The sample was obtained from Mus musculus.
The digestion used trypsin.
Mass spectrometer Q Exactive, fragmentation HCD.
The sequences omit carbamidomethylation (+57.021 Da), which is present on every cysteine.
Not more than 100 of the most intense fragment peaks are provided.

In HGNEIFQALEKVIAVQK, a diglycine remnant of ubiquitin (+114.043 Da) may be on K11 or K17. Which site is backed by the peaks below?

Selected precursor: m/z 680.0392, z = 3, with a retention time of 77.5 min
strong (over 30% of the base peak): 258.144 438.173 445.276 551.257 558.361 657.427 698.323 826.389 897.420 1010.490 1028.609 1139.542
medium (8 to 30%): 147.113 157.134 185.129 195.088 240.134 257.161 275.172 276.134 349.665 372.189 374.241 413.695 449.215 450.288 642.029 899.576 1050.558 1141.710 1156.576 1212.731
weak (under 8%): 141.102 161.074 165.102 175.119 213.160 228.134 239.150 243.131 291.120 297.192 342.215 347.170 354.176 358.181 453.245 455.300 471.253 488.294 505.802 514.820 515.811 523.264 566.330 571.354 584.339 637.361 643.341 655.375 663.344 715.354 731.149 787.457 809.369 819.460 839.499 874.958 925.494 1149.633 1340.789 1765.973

Localized to K11: HGNEIFQALEK(+114.04)VIAVQK. Ion evidence (y4 at 445.276, y5 at 558.361 and y6 at 657.427) fits K11, not K17.

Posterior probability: 0.99
Peak assignments: y1 at 147.11 | internal AL-CO at 157.13 | internal AL at 185.13 | b2 at 195.09 | internal VI at 213.16 | internal VQ at 228.13 | y2-H2O at 257.16 | y2-NH3 at 258.14 | y2 at 275.17 | b5++ at 276.13 | b3-H2O at 291.12 | internal K(+114.04)V at 342.22 | internal FQA at 347.17 | b6++ at 349.67 | internal EK(+114.04)-H2O at 354.18 | internal EK(+114.04) at 372.19 | y3 at 374.24 | b7++ at 413.70 | b4 at 438.17 | y4 at 445.28 | b8++ at 449.22 | y7++ at 450.29 | internal EK(+114.04)V-H2O at 453.25 | internal K(+114.04)VI at 455.30 | internal EK(+114.04)V at 471.25 | y8-H2O++ at 505.80 | a5 at 523.26 | b5 at 551.26 | y5 at 558.36 | y9++ at 571.35 | internal LEK(+114.04)V at 584.34 | y6 at 657.43 | b6 at 698.32 | b7-NH3 at 809.37 | b7 at 826.39 | b8 at 897.42 | y7 at 899.58 | y8 at 1028.61 | b10 at 1139.54 | y10 at 1212.73 | y11 at 1340.79